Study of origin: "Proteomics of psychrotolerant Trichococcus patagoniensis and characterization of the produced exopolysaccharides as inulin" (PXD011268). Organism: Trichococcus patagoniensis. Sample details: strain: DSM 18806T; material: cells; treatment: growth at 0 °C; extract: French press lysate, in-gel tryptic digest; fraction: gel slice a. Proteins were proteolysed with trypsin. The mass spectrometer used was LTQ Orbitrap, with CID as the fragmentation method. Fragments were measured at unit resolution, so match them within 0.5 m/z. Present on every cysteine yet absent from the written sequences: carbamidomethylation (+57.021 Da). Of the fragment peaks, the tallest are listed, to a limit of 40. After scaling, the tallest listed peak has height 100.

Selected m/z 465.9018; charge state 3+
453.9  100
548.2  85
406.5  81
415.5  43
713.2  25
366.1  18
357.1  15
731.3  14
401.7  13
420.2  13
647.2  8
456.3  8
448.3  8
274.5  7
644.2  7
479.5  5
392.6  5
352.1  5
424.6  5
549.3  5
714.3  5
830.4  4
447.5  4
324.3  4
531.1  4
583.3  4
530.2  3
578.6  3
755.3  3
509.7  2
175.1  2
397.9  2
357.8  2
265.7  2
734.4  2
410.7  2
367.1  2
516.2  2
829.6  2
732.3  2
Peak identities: 420.2 y4 | 548.2 y5 | 647.2 y6 | 324.3 y6^2+ | 734.4 y7 | 509.7 y9^2+ | 583.3 y10^2+ | 424.6 b7^2+ | 530.2 y5-H2O | 531.1 y5-NH3 | 644.2 b5-H2O | 731.3 b6-H2O | 366.1 b6-H2O^2+ | 830.4 b7-H2O | 549.3 y5 isotope
Putative IDs:
- ETFRQSVQSEGK | 99%
Mods: none
Explained intensity: 34%
Cleavages seen: 6 of 11
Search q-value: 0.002
Organism: Trichococcus patagoniensis
Measured neutral mass: 1394.684 Da
Residues the ladder does not order: E1-T2, R4-Q5, S9-K12